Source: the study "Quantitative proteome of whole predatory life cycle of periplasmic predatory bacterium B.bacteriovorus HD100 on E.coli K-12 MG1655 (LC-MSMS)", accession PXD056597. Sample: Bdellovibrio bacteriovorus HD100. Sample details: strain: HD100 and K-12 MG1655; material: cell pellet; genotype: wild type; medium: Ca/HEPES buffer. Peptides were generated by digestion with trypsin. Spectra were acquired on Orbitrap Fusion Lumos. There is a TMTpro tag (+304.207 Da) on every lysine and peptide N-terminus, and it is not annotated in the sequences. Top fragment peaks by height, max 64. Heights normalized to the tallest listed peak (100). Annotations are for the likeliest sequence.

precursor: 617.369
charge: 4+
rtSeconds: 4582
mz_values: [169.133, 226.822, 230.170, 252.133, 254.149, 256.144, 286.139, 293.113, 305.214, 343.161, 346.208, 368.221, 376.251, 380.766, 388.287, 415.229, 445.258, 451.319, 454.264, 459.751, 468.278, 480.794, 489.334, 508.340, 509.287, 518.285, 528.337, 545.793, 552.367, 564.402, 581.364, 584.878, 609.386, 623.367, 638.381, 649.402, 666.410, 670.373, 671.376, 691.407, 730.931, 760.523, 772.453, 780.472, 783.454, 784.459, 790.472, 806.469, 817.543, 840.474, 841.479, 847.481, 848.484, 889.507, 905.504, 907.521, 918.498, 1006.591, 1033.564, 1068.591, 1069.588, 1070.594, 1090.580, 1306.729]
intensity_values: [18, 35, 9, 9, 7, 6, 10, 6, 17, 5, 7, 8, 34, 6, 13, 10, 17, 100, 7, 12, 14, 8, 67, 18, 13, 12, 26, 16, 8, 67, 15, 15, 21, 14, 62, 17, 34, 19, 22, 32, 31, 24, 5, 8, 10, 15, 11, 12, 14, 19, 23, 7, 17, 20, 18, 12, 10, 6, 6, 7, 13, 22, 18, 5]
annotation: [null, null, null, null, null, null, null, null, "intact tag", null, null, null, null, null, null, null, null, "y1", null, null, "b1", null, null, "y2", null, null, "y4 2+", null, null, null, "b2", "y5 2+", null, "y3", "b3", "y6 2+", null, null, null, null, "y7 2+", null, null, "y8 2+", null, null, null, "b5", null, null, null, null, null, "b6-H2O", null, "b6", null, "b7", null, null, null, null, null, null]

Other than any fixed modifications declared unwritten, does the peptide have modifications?
Negative.

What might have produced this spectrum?
YLGPATVYEIKDGK (confidence 0.99)
Looks chimeric with: TYTIGLDLGGTK, 3+, precursor 616.36. Ions: 552.367 -> y2 | 609.386 -> y3 | 666.410 -> y4 | 670.373 -> b3 | 783.454 -> b4 | 840.474 -> b5 | 1068.591 -> b7